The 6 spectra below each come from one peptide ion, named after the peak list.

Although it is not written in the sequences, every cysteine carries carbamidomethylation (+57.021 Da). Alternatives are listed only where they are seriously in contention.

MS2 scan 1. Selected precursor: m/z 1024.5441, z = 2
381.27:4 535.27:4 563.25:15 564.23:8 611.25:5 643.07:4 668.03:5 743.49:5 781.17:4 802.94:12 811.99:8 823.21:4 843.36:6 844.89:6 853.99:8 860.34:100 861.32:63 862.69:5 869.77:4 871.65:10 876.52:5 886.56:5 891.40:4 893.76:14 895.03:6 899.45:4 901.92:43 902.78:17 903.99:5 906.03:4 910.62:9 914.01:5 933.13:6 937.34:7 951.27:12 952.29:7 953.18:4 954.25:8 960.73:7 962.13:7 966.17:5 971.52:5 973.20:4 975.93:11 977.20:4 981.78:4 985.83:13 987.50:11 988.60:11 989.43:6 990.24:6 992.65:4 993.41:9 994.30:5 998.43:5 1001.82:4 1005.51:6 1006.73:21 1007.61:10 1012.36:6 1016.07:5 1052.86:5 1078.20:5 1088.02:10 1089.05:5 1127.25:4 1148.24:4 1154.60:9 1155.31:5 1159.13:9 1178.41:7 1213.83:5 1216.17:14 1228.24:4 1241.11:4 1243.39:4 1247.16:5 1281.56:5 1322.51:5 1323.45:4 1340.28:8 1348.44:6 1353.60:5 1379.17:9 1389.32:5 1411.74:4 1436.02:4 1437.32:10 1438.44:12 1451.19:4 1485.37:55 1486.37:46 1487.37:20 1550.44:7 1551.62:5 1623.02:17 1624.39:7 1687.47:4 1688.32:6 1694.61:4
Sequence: AAVLAHPSFVTVEDIHDVK
Probability correct: 0.99
Bond coverage: 7 of 18 | Precursor neutral mass: 2047.074 Da
Fragment assignments: a6 (535.27); b6 (563.25); y5 (611.25); y14-H2O^2 (802.94); b17^2 (901.92); y8-NH3 (937.34); y8 (954.25); b10 (993.41); b10 13C (994.30); y10 (1154.60); b13 (1322.51); b13 13C (1323.45); y13 (1485.37); y13 13C (1486.37)

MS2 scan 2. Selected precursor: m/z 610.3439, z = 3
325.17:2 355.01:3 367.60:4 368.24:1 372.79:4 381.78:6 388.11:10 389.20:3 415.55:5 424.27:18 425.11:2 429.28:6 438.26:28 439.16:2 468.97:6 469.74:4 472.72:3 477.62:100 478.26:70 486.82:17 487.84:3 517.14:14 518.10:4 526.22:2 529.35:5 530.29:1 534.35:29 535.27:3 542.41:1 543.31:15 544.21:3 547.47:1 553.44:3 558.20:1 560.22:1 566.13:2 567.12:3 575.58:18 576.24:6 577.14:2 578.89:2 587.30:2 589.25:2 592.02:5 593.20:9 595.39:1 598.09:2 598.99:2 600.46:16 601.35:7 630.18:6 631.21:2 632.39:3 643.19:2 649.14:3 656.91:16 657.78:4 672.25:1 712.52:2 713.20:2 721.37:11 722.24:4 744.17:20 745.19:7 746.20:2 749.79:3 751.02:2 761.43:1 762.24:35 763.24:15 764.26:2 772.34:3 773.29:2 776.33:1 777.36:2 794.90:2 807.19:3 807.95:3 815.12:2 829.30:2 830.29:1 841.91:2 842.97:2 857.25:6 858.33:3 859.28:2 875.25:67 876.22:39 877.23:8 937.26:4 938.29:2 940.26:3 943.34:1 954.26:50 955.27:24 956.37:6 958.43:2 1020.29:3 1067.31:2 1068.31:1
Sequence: LSLHDPVLPLNIEGPSK
Probability correct: 0.99
Bond coverage: 9 of 16 | Precursor neutral mass: 1828.010 Da
Fragment assignments: y4 (388.11); y4 13C (389.20); b8^2 (438.26); y9^2 (477.62); b9^2 (486.82); y5 (517.14); y5 13C (518.10); y10^2 or b10-H2O^2 (534.35); b10^2 (543.31); b11^2 (600.46); y6 (630.18); y6 13C (631.21); y12^2 (632.39); b12^2 (656.91); b13^2 (721.37); y7 (744.17); y7 13C (745.19); b7 (762.24); b7 13C (763.24); b16^2 (841.91); b8 (875.25); b8 13C (876.22); y9 (954.26); y9 13C (955.27)

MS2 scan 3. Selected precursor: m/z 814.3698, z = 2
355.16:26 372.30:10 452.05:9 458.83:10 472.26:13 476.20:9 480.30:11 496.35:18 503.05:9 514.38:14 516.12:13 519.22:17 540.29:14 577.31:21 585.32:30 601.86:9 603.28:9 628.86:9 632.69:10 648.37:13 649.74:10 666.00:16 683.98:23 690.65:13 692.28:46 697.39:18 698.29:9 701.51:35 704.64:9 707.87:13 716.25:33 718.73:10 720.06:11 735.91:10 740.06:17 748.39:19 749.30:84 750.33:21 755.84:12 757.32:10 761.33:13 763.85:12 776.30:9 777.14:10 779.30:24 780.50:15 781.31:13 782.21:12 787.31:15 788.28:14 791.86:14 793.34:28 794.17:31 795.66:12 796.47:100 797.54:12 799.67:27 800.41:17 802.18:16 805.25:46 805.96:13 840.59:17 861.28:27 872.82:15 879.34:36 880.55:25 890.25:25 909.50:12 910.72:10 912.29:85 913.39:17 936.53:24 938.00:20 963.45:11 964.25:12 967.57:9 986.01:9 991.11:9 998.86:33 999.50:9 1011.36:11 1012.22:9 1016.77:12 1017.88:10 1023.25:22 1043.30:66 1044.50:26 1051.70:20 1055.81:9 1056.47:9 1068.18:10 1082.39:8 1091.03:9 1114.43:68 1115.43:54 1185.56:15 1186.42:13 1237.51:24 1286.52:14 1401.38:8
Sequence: LIDTAAMYGDGESER
Probability correct: 0.99
Bond coverage: 10 of 14 | Precursor neutral mass: 1626.725 Da
Fragment assignments: b5-H2O (496.35); b5 (514.38); y5 (577.31); b6 (585.32); y6 (692.28); y13^2 (701.51); b7 (716.25); y7 (749.30); y7 13C (750.33); precursor-H2O^2 (805.25); b8 (879.34); y8 (912.29); y8 13C (913.39); y9 (1043.30); y10 (1114.43); y10 13C (1115.43); y11 (1185.56); y11 13C (1186.42); b12 (1237.51); y12 (1286.52)

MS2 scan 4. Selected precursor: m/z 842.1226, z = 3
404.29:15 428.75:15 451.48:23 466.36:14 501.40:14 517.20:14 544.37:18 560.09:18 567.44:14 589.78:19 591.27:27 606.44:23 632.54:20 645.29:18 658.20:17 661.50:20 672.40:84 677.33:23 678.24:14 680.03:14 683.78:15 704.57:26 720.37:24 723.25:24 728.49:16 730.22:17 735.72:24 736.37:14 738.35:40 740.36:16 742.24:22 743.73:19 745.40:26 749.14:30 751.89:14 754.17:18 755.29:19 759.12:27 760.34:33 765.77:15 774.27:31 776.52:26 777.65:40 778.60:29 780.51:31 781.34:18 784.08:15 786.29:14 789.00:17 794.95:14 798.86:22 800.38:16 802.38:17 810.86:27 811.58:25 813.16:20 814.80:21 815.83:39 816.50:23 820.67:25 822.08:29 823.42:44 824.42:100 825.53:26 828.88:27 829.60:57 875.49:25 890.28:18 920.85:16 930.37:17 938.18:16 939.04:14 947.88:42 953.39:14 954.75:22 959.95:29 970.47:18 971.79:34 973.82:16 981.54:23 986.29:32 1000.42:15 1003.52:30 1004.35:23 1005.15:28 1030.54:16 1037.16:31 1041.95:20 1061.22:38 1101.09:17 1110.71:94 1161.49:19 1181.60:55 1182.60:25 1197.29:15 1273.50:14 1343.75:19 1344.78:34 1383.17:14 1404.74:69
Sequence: VLPAAFEGGEPLPEGMLWLLVTGK
Probability correct: 0.90
Bond coverage: 10 of 23 | Precursor neutral mass: 2523.346 Da
Fragment assignments: y4 (404.29); y5 (517.20); b12^2 (591.27); y12^2 (672.40); b14^2 (704.57); b7 (728.49); y14^2 (777.65); y7 (816.50); b9-H2O (824.42); b9-H2O 13C (825.53); b18^2 (947.88); y19^2 (1037.16); b20^2 (1061.22); b21^2 (1110.71); b12 (1181.60); b12 13C (1182.60); y12 (1343.75)

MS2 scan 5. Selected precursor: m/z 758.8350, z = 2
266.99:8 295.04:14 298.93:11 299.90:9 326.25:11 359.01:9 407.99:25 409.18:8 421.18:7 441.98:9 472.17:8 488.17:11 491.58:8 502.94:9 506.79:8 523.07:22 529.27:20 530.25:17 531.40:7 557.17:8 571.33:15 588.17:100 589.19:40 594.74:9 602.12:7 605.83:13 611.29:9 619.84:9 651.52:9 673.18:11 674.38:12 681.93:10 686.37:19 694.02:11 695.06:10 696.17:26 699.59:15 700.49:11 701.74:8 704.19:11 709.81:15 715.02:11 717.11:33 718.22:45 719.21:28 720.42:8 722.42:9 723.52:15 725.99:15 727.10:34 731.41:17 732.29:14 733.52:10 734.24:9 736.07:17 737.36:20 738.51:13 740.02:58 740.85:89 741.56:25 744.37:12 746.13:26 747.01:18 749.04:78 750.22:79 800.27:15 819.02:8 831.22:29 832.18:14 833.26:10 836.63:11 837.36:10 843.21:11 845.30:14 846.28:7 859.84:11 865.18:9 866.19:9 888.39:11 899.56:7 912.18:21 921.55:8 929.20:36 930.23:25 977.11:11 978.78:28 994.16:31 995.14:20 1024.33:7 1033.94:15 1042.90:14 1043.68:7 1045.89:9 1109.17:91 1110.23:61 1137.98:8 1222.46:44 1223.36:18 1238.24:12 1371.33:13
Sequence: M[+15.9949]FIDYNEPQTDK
Probability correct: 0.99
Bond coverage: 6 of 11 | Precursor neutral mass: 1515.655 Da
Fragment assignments: a2 (266.99); b2 (295.04); y6^2 (359.01); b3 (407.99); b3 13C (409.18); b4 (523.07); y5 (588.17); y5 13C (589.19); y6 (717.11); b6 (800.27); y7 (831.22); y7 13C (832.18); b7-NH3 (912.18); b7 (929.20); b7 13C (930.23); y8 (994.16); y8 13C (995.14); y9 (1109.17); y9 13C (1110.23); y10 (1222.46); y10 13C (1223.36)

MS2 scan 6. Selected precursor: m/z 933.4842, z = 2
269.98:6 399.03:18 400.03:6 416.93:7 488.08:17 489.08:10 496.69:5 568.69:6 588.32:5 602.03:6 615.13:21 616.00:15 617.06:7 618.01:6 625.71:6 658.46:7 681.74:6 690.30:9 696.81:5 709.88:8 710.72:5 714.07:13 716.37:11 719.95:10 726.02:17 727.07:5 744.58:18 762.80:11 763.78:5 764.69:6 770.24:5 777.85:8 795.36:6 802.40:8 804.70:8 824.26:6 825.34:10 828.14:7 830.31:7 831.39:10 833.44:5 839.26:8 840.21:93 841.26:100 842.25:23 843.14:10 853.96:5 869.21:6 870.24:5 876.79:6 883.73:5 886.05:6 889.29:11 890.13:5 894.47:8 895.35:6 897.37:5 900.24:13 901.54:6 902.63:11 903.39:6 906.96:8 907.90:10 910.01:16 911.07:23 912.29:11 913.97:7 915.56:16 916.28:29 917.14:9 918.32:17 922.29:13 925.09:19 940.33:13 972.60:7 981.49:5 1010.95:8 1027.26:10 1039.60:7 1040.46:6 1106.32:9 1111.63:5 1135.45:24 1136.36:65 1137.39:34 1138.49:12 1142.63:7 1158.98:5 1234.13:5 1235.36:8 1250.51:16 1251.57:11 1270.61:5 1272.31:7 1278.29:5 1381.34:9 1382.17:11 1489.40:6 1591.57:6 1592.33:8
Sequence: [+42.0106]-SASEAENPVVPKPLETR
Probability correct: 0.99
Bond coverage: 7 of 16 | Precursor neutral mass: 1864.954 Da
Fragment assignments: b3-H2O (269.98); b4-H2O (399.03); b4-H2O 13C (400.03); b4 (416.93); b5 (488.08); y5 (615.13); b7-NH3 (714.07); b8 (828.14); y15^2 (833.44); y7 (840.21); y8-NH3 (922.29); b11-NH3 (1106.32); y10 (1135.45)

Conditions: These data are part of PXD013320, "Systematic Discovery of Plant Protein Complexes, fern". Sample origin: Ceratopteris richardii. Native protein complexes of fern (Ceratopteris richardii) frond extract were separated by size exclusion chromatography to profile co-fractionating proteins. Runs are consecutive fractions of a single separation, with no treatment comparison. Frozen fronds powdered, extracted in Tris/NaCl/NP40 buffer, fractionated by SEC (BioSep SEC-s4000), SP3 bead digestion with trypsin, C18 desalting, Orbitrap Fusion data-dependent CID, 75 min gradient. enzyme=trypsin. Spectrometer: Orbitrap Fusion. MS2 resolution: low (0.5 m/z tolerance).